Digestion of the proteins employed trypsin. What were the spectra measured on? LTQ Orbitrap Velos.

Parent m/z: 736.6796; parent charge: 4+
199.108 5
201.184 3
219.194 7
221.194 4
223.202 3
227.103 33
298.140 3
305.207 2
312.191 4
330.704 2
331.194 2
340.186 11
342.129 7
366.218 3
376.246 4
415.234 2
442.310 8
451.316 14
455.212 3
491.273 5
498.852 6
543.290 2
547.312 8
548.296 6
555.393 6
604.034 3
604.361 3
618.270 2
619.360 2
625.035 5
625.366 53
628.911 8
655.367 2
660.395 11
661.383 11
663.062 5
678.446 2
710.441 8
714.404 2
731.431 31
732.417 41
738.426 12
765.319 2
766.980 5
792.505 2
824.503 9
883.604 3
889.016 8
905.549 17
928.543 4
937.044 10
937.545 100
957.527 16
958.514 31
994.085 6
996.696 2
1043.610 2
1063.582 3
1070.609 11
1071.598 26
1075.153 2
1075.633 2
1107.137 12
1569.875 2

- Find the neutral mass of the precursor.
  Applying (m/z − 1.00728) × 4 yields 2942.689 Da.

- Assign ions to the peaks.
  int. PE-CO	199.11
int. PE	227.10
int. APE	298.14
int. PEI	340.19
int. PED	342.13
b1	376.25
y2²⁺	442.31
y1	451.32
int. IPED	455.21
y3²⁺	498.85
b3	547.31
y4²⁺	555.39
int. PEDLY	618.27
y10³⁺	625.37
y5²⁺	628.91
b4	660.40
y11³⁺	663.06
y6-CH4SO²⁺	678.45
y6²⁺	710.44
b5-NH3	714.40
b5	731.43
precursor-NH3⁴⁺	732.42
y13³⁺	738.43
y7²⁺	766.98
y8²⁺	824.50
y9²⁺	889.02
y10-CH4SO²⁺	905.55
y10-H2O²⁺	928.54
y10²⁺	937.55
b7	957.53
y11²⁺	994.09
y3	996.70
b8	1070.61
y13²⁺	1107.14

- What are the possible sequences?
  (itraq8)-ANGLAPEIPEDLYM(ox)LIK(itraq8)K(itraq8) (99%)